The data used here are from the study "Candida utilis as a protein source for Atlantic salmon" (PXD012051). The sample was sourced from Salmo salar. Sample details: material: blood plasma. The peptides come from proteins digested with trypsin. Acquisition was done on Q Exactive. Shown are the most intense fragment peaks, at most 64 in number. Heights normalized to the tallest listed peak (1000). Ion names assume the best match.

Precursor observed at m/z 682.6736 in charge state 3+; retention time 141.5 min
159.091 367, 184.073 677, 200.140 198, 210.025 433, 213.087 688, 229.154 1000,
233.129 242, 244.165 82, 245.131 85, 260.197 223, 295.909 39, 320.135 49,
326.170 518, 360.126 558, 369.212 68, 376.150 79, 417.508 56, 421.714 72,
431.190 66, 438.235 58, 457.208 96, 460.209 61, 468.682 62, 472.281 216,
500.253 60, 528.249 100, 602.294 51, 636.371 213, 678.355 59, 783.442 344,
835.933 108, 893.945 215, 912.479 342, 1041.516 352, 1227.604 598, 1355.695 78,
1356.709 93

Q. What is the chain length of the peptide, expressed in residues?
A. 16 residues.

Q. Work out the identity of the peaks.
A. 260.197 is y2 +LK; 636.371 is y5 +FQT; 783.442 is y6 +F; 912.479 is y7 +E; 1041.516 is y8 +E; 1227.604 is y9 +W; 1355.695 is y10 +K; 678.355 is y10 2+; 835.933 is y13 2+ +LMA; 376.150 is b3 +YPD; 472.281 is y4-NH3; 233.129 is a2; 326.170 is internal-PDL; 457.208 is internal-PDLM; 528.249 is internal-PDLMA; 159.091 is imm(W); 1356.709 is y10 isotope

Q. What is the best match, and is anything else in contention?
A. YPDLMAKWEEFFQTLK 99%

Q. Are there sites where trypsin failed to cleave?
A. Number missed: 1, directly after K7.